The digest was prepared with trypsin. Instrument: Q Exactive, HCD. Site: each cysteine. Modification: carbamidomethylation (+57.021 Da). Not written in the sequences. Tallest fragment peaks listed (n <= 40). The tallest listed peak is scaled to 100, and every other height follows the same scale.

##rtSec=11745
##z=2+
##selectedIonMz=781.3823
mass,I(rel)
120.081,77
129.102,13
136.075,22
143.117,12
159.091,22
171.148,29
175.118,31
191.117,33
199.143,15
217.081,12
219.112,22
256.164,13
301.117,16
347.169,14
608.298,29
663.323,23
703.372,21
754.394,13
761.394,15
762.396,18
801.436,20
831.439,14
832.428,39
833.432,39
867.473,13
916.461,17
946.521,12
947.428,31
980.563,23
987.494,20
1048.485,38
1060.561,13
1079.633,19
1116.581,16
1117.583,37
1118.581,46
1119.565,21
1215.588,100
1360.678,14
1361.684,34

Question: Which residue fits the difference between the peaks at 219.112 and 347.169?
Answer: The difference is 128.057, which corresponds to glutamine (Q), residue mass 128.059.

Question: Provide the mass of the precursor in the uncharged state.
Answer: The neutral mass is 1560.750 Da, from (m/z − 1.00728) × 2.

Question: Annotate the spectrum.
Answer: 175.118: y1 +R, 801.436: y6, 916.461: y7 +D, 987.494: y8 +A, 1215.588: y10 +PM, 608.298: y10^2, 219.112: b2 +AF, 347.169: b3 +Q, 663.323: y11-H2O^2, 191.117: a2, 120.081: imm F, 159.091: imm W

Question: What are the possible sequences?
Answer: AFQPMADWLQAQR
Est. probability: 0.99
Not ruled out: nothing close

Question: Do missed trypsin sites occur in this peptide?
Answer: Missed sites: 0.